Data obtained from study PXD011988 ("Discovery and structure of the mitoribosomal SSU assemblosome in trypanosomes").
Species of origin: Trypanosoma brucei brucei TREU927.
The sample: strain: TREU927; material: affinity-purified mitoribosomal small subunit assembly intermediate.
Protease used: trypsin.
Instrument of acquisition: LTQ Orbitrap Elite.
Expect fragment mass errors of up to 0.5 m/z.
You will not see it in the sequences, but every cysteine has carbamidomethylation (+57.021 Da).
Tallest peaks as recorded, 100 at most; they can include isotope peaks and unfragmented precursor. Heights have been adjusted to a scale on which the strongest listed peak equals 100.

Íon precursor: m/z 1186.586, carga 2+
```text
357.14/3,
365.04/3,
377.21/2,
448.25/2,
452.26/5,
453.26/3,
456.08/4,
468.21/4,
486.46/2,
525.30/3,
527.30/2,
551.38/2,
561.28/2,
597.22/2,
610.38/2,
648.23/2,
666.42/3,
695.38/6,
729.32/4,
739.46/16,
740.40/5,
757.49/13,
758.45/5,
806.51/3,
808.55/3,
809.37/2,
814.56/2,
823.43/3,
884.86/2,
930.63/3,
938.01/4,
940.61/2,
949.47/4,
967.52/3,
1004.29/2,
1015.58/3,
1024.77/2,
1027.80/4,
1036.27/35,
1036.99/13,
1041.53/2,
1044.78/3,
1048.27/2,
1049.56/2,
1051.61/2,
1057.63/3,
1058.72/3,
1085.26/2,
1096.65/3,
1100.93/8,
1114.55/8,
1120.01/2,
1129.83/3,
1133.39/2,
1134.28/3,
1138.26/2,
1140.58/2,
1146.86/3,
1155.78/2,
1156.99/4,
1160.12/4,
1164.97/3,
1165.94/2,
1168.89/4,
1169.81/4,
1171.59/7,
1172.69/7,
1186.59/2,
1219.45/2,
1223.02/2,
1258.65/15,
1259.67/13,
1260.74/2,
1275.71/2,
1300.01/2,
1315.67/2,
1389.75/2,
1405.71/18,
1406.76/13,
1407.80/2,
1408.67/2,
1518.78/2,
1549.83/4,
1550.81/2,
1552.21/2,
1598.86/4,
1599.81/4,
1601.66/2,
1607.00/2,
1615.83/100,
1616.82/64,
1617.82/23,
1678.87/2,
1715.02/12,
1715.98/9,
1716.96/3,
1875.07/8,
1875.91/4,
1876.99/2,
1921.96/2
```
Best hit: ATEPVCVPIFSNSFQGSVFSAK, 99%
PTMs: only the fixed ones | Chemical formula: C107H162N26O33S | Monoisotopic mass: 2371.1518 Da | Intensity explained: 68% | Bond coverage: 14 of 21 | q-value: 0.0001 | Organism: Trypanosoma brucei
Fragment annotation:
1615.83,y15
1616.82,y15 M+1
1036.27,y19^2+
1405.71,y13
739.46,b7-18
1258.65,y12
757.49,b7
1259.67,y12 M+1
1406.76,y13 M+1
1715.02,y16
1715.98,y16 M+1
1875.07,y17
1100.93,y20^2+
1114.55,b10
1171.59,y11
695.38,y7
758.45,b7 M+1
452.26,y4
938.01,y17^2+
949.47,b9-18
1599.81,y15-17 M+1
1875.91,y17 M+1
729.32,a7
1549.83,b14
1598.86,y15-17
1057.63,y10
808.55,y15^2+
823.43,y8
806.51,y8-17
967.52,b9
1096.65,b10-18
1518.78,y14
1550.81,b14 M+1
551.38,y5
1315.67,b12